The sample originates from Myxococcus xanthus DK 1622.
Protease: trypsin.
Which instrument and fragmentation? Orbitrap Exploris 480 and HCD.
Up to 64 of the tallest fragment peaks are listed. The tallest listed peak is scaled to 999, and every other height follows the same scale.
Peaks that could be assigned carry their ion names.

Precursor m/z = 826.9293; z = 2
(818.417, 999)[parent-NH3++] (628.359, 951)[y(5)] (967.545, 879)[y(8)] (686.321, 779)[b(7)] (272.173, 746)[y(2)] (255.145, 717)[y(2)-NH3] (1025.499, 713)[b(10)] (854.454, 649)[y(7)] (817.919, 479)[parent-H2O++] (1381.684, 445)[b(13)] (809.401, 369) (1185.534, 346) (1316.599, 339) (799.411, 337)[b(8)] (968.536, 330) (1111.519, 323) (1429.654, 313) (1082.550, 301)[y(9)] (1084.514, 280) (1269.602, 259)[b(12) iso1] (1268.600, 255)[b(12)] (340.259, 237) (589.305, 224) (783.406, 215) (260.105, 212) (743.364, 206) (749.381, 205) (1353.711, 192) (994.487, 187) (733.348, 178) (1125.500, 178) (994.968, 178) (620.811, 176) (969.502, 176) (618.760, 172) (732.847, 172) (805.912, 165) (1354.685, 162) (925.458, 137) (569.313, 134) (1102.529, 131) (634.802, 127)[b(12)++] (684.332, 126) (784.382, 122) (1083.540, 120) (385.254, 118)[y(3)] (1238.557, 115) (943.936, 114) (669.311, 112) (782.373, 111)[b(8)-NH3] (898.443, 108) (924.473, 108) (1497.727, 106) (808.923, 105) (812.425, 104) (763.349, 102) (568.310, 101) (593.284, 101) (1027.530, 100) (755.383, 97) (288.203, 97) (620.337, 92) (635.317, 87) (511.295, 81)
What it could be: {"VGGSNRDLPEGWIPR": "highly likely"}
Molecular formula: C72H113N23O22
Theoretical neutral mass: 1651.8431 Da
Precursor mass error: +0.6 ppm
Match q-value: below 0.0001
Species: Myxococcus xanthus
Stretches of unproven order: V1-R6, P9-E10, G11-W12, P14-R15